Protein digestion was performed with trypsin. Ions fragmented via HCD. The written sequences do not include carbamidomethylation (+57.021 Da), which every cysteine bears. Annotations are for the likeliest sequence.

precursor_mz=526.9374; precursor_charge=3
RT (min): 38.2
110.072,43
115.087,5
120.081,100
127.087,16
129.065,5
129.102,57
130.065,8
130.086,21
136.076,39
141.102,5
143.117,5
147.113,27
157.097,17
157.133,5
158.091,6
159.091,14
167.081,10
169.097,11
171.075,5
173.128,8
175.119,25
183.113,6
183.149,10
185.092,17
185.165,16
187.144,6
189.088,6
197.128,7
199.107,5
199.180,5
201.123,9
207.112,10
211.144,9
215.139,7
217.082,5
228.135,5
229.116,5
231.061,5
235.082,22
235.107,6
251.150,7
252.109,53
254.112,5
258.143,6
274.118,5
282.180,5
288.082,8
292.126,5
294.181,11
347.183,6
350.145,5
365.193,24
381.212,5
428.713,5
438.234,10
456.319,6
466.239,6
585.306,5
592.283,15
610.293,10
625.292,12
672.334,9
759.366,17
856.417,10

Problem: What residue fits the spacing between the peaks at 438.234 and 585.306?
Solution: Between the peaks lies a gap of 147.072, matching phenylalanine (F), for which the residue mass is 147.068.

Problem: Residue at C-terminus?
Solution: Lysine, K.

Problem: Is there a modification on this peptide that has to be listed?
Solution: No modification to report.

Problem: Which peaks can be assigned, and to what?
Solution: 147.113 -> y1; 294.181 -> y2; 381.212 -> y3; 438.234 -> y4; 585.306 -> y5; 672.334 -> y6; 759.366 -> y7; 856.417 -> y8; 428.713 -> y8++; 252.109 -> b2; 365.193 -> b3; 466.239 -> b4; 610.293 -> b6; 129.102 -> y1-H2O; 130.086 -> y1-NH3; 235.082 -> b2-NH3; 347.183 -> b3-H2O; 592.283 -> b6-H2O; 157.097 -> internal PS-CO; 167.081 -> internal PS-H2O; 173.128 -> internal SI-CO; 183.113 -> internal SI-H2O; 183.149 -> internal IP-CO; 185.092 -> internal PS; 187.144 -> internal LT-CO; 197.128 -> internal LT-H2O; 201.123 -> internal SI; 207.112 -> internal SF-CO; 211.144 -> internal IP; 215.139 -> internal LT; 235.107 -> internal SF; 251.150 -> internal HL; 258.143 -> internal GSI; 274.118 -> internal SFG-H2O; 292.126 -> internal SFG; 110.072 -> immonium H; 120.081 -> immonium F

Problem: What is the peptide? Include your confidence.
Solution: NHLTGSIPSSFGSFK (99%)

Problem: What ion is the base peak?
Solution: You are looking at immonium F at m/z 120.081, which corresponds to the immonium ion of phenylalanine.

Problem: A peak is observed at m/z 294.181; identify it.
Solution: Identity of m/z 294.181: y2 - the last 2 residues (FK), charge 1+.

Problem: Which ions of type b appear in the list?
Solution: b2, b3, b4 and b6.

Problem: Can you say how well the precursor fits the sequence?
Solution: By calculation the m/z is 526.9352, which means an error of +4.2 ppm.